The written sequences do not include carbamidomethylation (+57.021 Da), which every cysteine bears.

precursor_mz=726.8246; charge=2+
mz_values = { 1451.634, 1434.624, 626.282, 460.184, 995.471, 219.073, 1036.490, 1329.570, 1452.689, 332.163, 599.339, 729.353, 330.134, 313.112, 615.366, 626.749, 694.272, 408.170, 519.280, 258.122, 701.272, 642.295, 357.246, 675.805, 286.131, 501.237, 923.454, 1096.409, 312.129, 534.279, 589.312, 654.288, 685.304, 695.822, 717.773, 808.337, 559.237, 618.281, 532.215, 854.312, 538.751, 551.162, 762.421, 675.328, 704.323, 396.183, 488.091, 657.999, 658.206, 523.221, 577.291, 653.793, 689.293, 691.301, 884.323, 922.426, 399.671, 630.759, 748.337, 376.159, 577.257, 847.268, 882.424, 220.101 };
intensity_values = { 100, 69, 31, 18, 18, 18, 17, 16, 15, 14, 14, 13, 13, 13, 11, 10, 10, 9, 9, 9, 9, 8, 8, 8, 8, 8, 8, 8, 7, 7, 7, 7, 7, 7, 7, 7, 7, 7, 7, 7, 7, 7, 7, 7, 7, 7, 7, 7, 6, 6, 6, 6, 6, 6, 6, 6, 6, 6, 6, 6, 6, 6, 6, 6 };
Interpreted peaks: y3 (357.25), y5 (599.34), y6 (762.42), y8 (1036.49), y10++ (626.28), b7 (854.31), b9 (1096.41), b3-H2O (312.13), b3-NH3 (313.11)
Putative peptide: SNQSNCYNQKPI, 0.80
Neutral mass: 1451.635 Da

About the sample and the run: Digestion protease: trypsin.